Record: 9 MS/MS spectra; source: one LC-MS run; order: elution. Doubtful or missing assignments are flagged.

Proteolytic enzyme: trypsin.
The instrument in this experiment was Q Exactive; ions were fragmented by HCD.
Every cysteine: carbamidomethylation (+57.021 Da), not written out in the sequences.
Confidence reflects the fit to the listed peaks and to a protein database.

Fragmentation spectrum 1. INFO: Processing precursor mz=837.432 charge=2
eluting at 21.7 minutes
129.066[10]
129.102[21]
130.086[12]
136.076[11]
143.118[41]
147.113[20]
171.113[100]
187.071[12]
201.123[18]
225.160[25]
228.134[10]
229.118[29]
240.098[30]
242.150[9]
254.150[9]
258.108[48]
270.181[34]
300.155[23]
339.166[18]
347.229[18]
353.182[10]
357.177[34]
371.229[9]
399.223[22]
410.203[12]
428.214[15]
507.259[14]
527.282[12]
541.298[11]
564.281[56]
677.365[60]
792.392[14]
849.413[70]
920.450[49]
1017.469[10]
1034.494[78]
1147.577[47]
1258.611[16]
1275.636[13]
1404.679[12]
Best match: not identified

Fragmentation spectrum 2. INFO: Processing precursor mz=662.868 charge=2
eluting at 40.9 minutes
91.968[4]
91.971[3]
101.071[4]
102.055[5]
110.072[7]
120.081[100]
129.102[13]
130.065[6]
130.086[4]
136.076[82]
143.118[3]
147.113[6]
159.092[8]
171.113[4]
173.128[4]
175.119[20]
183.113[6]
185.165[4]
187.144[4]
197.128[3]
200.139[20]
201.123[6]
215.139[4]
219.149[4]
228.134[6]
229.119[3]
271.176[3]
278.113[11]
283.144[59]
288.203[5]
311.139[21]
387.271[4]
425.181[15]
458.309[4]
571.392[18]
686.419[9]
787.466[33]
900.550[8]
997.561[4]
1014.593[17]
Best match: FYNITDLAVIR (99%)
Elemental formula: C62H97N15O17
Calculated mass: 1323.7187 Da
Annotated peaks:
91.968[4] (?)
91.971[3] (?)
101.071[4] (?)
102.055[5] (?)
110.072[7] (?)
120.081[100] (Imm-F)
129.102[13] (?)
130.065[6] (?)
130.086[4] (?)
136.076[82] (Imm-Y)
143.118[3] (internal AV-CO)
147.113[6] (?)
159.092[8] (?)
171.113[4] (internal AV)
173.128[4] (?)
175.119[20] (y1+)
183.113[6] (?)
185.165[4] (?)
187.144[4] (internal IT-CO)
197.128[3] (internal IT-H2O)
200.139[20] (internal NI-CO)
201.123[6] (internal DL-CO)
215.139[4] (internal IT)
219.149[4] (?)
228.134[6] (internal NI)
229.119[3] (internal DL)
271.176[3] (y2-NH3+)
278.113[11] (internal YN)
283.144[59] (a2+)
288.203[5] (y2+)
311.139[21] (b2+)
387.271[4] (y3+)
425.181[15] (b3+)
458.309[4] (y4+)
571.392[18] (y5+)
686.419[9] (y6+)
787.466[33] (y7+)
900.550[8] (y8+)
997.561[4] (y9-NH3+)
1014.593[17] (y9+)

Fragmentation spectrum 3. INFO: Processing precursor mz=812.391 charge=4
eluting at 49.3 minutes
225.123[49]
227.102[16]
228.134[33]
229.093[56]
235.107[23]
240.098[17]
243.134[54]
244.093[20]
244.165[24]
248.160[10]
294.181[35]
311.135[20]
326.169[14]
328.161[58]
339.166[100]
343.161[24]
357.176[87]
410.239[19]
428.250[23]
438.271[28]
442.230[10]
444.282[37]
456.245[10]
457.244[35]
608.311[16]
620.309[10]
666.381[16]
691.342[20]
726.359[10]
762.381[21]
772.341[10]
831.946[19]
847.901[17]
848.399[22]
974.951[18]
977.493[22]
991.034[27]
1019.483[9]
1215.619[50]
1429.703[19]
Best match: DKNHPAVVM[Oxidation]WSVANEPSSFLEQAAYYFK with an M+2 precursor (60%) or DKNHPAVVM[Oxidation]WSVAN[Deamidated]EPSSFLEQAAYYFK with an M+1 precursor (25%)
Annotated peaks for the first candidate:
225.123[49] (?)
227.102[16] (b2-NH3+)
228.134[33] (?)
229.093[56] (?)
235.107[23] (?)
240.098[17] (?)
243.134[54] (?)
244.093[20] (?)
244.165[24] (?)
248.160[10] (?)
294.181[35] (y2+)
311.135[20] (?)
326.169[14] (?)
328.161[58] (?)
339.166[100] (?)
343.161[24] (?)
357.176[87] (?)
410.239[19] (?)
428.250[23] (?)
438.271[28] (?)
442.230[10] (?)
444.282[37] (?)
456.245[10] (?)
457.244[35] (y3+)
608.311[16] (?)
620.309[10] (y4+)
666.381[16] (?)
691.342[20] (y5+)
726.359[10] (b13++)
762.381[21] (?)
772.341[10] (?)
831.946[19] (?)
847.901[17] (b15++)
848.399[22] (b15++ M+1)
974.951[18] (b18-NH3++)
977.493[22] (?)
991.034[27] (?)
1019.483[9] (y8+)
1215.619[50] (?)
1429.703[19] (?)

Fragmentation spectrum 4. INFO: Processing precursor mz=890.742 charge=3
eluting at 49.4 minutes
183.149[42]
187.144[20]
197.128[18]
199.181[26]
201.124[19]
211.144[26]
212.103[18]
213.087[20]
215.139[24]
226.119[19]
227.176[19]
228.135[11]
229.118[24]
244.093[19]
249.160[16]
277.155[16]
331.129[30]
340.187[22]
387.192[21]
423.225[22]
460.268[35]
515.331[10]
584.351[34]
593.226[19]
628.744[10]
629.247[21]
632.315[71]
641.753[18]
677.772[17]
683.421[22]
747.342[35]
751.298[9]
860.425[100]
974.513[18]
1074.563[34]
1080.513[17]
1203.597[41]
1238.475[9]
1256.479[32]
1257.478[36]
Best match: APESNHDFENDPIETIIDGDWVR with an M+1 precursor (90%)
Elemental formula: C116H169N31O42
Calculated mass: 2668.2041 Da
Annotated peaks:
183.149[42] (?)
187.144[20] (?)
197.128[18] (?)
199.181[26] (?)
201.124[19] (?)
211.144[26] (?)
212.103[18] (?)
213.087[20] (?)
215.139[24] (?)
226.119[19] (?)
227.176[19] (?)
228.135[11] (?)
229.118[24] (?)
244.093[19] (?)
249.160[16] (?)
277.155[16] (?)
331.129[30] (?)
340.187[22] (internal PIE)
387.192[21] (?)
423.225[22] (?)
460.268[35] (y3+)
515.331[10] (?)
584.351[34] (?)
593.226[19] (?)
628.744[10] (b11++)
629.247[21] (b11++ M+1)
632.315[71] (y5+)
641.753[18] (?)
677.772[17] (?)
683.421[22] (?)
747.342[35] (y6+)
751.298[9] (b7+)
860.425[100] (y7+)
974.513[18] (?)
1074.563[34] (y9+)
1080.513[17] (?)
1203.597[41] (y10+)
1238.475[9] (b11-H2O+)
1256.479[32] (b11+)
1257.478[36] (b11+ M+1)

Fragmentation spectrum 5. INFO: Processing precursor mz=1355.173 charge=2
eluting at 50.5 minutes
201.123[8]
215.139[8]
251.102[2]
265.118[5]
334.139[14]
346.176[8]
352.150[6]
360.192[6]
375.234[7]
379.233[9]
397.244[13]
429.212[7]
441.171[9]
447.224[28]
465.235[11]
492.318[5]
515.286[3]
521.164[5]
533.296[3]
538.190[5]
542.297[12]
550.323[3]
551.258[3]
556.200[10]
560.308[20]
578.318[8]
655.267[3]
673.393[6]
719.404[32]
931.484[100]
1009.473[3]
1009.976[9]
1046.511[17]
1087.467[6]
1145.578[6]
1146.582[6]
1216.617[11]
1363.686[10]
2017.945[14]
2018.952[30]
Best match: ITYSLLPGNGDDVFAVDPDSGTVTVR with an M+1 precursor (50%) or ITYSLLPGN[Deamidated]GDDVFAVDPDSGTVTVR (40%)
Annotated peaks for the first candidate:
201.123[8] (internal SL)
215.139[8] (b2+)
251.102[2] (internal YS)
265.118[5] (internal TY)
334.139[14] (internal TYS-H2O)
346.176[8] (?)
352.150[6] (internal TYS)
360.192[6] (b3-H2O+)
375.234[7] (y3+)
379.233[9] (?)
397.244[13] (?)
429.212[7] (?)
441.171[9] (internal PGNGD)
447.224[28] (b4-H2O+)
465.235[11] (b4+)
492.318[5] (?)
515.286[3] (?)
521.164[5] (?)
533.296[3] (?)
538.190[5] (?)
542.297[12] (?)
550.323[3] (a5+)
551.258[3] (?)
556.200[10] (internal PGNGDD)
560.308[20] (b5-H2O+)
578.318[8] (b5+)
655.267[3] (?)
673.393[6] (b6-H2O+)
719.404[32] (y7+)
931.484[100] (y9+)
1009.473[3] (y20++)
1009.976[9] (y20++ M+1)
1046.511[17] (y10+)
1087.467[6] (?)
1145.578[6] (y11+)
1146.582[6] (y11+ M+1)
1216.617[11] (y12+)
1363.686[10] (y13+)
2017.945[14] (y20+)
2018.952[30] (y20+ M+1)

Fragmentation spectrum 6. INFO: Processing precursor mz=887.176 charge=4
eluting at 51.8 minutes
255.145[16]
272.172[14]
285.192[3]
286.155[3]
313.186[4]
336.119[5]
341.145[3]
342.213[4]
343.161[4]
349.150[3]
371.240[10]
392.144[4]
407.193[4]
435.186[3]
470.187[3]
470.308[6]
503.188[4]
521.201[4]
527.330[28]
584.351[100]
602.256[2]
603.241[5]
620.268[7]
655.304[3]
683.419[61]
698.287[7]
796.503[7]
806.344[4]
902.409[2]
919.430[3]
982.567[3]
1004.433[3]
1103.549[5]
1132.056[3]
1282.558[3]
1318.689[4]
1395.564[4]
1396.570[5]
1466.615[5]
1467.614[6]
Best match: GQYGDVWIDFTPNEEGKGYEFEDAIVGGVVPR with an M+2 precursor (65%) or GQYGDVWIDFTPN[Deamidated]EEGKGYEFEDAIVGGVVPR with an M+1 precursor (20%)
Annotated peaks for the first candidate:
255.145[16] (y2-NH3+)
272.172[14] (y2+)
285.192[3] (?)
286.155[3] (internal VW)
313.186[4] (internal VGGV)
336.119[5] (internal YGD)
341.145[3] (internal PNE)
342.213[4] (y7++)
343.161[4] (?)
349.150[3] (b3+)
371.240[10] (y3+)
392.144[4] (internal FED)
407.193[4] (?)
435.186[3] (internal YGDV)
470.187[3] (internal PNEE)
470.308[6] (y4+)
503.188[4] (b5-H2O+)
521.201[4] (b5+)
527.330[28] (y5+)
584.351[100] (y6+)
602.256[2] (b6-H2O+)
603.241[5] (b6-NH3+)
620.268[7] (b6+)
655.304[3] (internal PNEEGK)
683.419[61] (y7+)
698.287[7] (?)
796.503[7] (y8+)
806.344[4] (b7+)
902.409[2] (b8-NH3+)
919.430[3] (b8+)
982.567[3] (y10+)
1004.433[3] (?)
1103.549[5] (?)
1132.056[3] (?)
1282.558[3] (?)
1318.689[4] (?)
1395.564[4] (?)
1396.570[5] (?)
1466.615[5] (?)
1467.614[6] (?)

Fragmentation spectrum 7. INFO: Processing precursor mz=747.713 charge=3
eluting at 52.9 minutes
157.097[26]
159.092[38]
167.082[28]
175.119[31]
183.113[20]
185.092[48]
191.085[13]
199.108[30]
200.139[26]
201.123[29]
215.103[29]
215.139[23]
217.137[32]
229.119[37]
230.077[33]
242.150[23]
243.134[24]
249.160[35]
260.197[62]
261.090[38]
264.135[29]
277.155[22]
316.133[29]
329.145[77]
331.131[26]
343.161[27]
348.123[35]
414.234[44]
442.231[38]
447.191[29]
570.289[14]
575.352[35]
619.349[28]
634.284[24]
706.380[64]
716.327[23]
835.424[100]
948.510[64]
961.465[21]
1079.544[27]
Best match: VDNIQYLDPSM[Oxidation]IQ[Deamidated]SMEVLK with an M+1 precursor (90%)
Elemental formula: C97H158N22O34S2
Calculated mass: 2239.0752 Da
Annotated peaks:
157.097[26] (?)
159.092[38] (?)
167.082[28] (?)
175.119[31] (?)
183.113[20] (?)
185.092[48] (?)
191.085[13] (?)
199.108[30] (?)
200.139[26] (?)
201.123[29] (?)
215.103[29] (b2+)
215.139[23] (?)
217.137[32] (?)
229.119[37] (?)
230.077[33] (?)
242.150[23] (?)
243.134[24] (?)
249.160[35] (?)
260.197[62] (y2+)
261.090[38] (?)
264.135[29] (?)
277.155[22] (?)
316.133[29] (?)
329.145[77] (b3+)
331.131[26] (?)
343.161[27] (internal DNI)
348.123[35] (internal Q[Deamidated]SM)
414.234[44] (a4+)
442.231[38] (b4+)
447.191[29] (internal SMEV)
570.289[14] (b5+)
575.352[35] (?)
619.349[28] (y5+)
634.284[24] (?)
706.380[64] (y6+)
716.327[23] (b6-NH3+)
835.424[100] (y7+)
948.510[64] (y8+)
961.465[21] (b8+)
1079.544[27] (?)

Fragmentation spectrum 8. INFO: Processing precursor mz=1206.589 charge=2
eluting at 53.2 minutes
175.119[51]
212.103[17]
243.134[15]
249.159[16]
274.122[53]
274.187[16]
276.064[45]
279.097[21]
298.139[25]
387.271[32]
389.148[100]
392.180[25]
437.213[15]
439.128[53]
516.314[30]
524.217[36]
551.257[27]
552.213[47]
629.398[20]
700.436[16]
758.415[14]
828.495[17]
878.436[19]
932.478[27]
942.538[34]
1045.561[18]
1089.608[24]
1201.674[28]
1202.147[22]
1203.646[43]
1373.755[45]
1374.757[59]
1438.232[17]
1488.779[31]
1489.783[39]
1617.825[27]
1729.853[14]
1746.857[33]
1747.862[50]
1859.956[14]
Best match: LCDYIEEDGLNFNQALELVR with an M+1 precursor (99%)
Elemental formula: C105H163N27O36S
Calculated mass: 2410.1475 Da
Annotated peaks:
175.119[51] (y1+)
212.103[17] (?)
243.134[15] (internal IE)
249.159[16] (?)
274.122[53] (b2+)
274.187[16] (y2+)
276.064[45] (internal CD)
279.097[21] (internal DY)
298.139[25] (?)
387.271[32] (y3+)
389.148[100] (b3+)
392.180[25] (internal DYI)
437.213[15] (?)
439.128[53] (internal CDY)
516.314[30] (y4+)
524.217[36] (a4+)
551.257[27] (?)
552.213[47] (b4+)
629.398[20] (y5+)
700.436[16] (y6+)
758.415[14] (?)
828.495[17] (y7+)
878.436[19] (?)
932.478[27] (?)
942.538[34] (y8+)
1045.561[18] (?)
1089.608[24] (y9+)
1201.674[28] (?)
1202.147[22] (?)
1203.646[43] (y10+)
1373.755[45] (y12+)
1374.757[59] (y12+ M+1)
1438.232[17] (?)
1488.779[31] (y13+)
1489.783[39] (y13+ M+1)
1617.825[27] (y14+)
1729.853[14] (y15-NH3+)
1746.857[33] (y15+)
1747.862[50] (y15+ M+1)
1859.956[14] (y16+)

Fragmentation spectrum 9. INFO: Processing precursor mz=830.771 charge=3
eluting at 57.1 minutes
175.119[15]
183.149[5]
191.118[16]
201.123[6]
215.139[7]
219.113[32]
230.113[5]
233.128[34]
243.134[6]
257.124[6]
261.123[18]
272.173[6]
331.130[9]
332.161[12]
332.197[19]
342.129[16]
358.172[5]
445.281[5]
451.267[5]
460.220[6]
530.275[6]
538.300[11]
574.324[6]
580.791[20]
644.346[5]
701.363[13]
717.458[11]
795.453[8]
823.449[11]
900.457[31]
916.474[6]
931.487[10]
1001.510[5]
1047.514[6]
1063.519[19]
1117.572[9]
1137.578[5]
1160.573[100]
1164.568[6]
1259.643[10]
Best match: AFILETQQWLVPYAQYSYLR with an M+1 precursor (99%)
Elemental formula: C120H173N27O31
Calculated mass: 2488.2791 Da
Annotated peaks:
175.119[15] (y1+)
183.149[5] (?)
191.118[16] (a2+)
201.123[6] (?)
215.139[7] (internal LE-CO)
219.113[32] (b2+)
230.113[5] (internal TQ)
233.128[34] (internal PY-CO)
243.134[6] (internal LE)
257.124[6] (internal QQ)
261.123[18] (internal PY)
272.173[6] (?)
331.130[9] (?)
332.161[12] (internal PYA)
332.197[19] (b3+)
342.129[16] (?)
358.172[5] (internal TQQ)
445.281[5] (b4+)
451.267[5] (y3+)
460.220[6] (internal PYAQ)
530.275[6] (?)
538.300[11] (y4+)
574.324[6] (b5+)
580.791[20] (y9++)
644.346[5] (?)
701.363[13] (y5+)
717.458[11] (?)
795.453[8] (?)
823.449[11] (?)
900.457[31] (y7+)
916.474[6] (?)
931.487[10] (b8+)
1001.510[5] (?)
1047.514[6] (?)
1063.519[19] (y8+)
1117.572[9] (b9+)
1137.578[5] (?)
1160.573[100] (y9+)
1164.568[6] (?)
1259.643[10] (y10+)